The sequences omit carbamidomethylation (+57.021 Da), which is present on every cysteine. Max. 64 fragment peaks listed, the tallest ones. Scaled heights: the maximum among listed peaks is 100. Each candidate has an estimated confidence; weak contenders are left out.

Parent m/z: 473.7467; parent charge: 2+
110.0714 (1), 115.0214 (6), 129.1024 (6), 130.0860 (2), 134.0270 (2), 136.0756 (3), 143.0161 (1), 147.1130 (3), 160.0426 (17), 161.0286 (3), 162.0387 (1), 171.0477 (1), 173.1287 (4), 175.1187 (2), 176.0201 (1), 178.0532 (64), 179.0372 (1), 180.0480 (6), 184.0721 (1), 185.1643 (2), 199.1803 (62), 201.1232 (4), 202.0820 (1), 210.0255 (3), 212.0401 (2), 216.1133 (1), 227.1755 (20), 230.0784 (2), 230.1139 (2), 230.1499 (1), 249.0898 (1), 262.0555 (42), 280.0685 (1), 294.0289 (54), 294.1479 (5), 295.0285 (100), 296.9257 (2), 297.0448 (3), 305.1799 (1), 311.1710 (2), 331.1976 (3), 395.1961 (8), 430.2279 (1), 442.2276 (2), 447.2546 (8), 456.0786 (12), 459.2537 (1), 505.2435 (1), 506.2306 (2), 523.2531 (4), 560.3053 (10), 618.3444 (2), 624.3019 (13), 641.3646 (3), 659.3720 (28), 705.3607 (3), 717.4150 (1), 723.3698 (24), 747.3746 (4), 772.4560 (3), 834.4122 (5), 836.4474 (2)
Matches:
* NDVEALSAK (90%)
Chemical formula: C39H67N11O16
Calculated monoisotopic mass: 945.4767 Da
Error: +2.2 ppm
Intensity explained: 6%
Bond coverage: 4 of 8
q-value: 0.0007
Precursor neutral mass: 945.479 Da
Matched peaks:
y1-H2O 129.1024
y1-NH3 130.0860
y1 147.1130
y2-NH3 201.1232
a2 202.0820
b2 230.0784
y3 305.1799
y6 618.3444
b6-H2O 624.3019
y7 717.4150

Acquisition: The proteins underwent trypsin digestion. Instrument used: Orbitrap Fusion. Fragment peaks have been charge-reduced to 1+ wherever their charge could be determined.